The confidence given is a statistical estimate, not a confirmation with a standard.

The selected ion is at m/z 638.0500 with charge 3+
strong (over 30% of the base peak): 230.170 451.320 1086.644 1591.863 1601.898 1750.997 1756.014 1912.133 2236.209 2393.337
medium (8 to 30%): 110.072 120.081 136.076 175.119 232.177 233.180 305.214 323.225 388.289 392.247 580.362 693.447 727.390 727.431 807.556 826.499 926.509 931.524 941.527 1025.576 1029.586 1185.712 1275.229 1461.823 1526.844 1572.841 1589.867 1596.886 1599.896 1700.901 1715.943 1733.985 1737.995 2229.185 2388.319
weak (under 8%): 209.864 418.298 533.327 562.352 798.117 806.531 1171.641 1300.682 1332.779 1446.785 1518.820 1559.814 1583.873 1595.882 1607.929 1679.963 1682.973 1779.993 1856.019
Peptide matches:
* [TMTpro]-SFK[TMTpro]DVFEK[TMTpro] (0.99)
Formula: C71[13C]21H145N13[15N]6O23 | Calculated monoisotopic mass: 1911.1287 Da | Bonds covered: 6 of 7 | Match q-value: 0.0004 | Protein: Glutathione synthetase (GSS, A0A9F5IWY5) | Position in protein: 238-245 | Stretches of unproven order: F2-K3
Assigned peaks: immonium F 120.081 | intact tag 305.214 | b1 392.247 | y1 451.320 | y2-H2O 562.352 | y2 580.362 | y3 727.431 | y4 826.499 | y5 941.527 | b4 1086.644 | b5 1185.712 | b6 1332.779 | b7 1461.823 | prec 1912.133

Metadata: Origin (species): Python bivittatus. Experimental condition: material: heart ventricle tissue; mixed: pooled feeding timepoints (TMT multiplex). The digesting enzyme was trypsin. Recorded on Q Exactive HF-X. Fragment peaks have been charge-reduced to 1+ wherever their charge could be determined.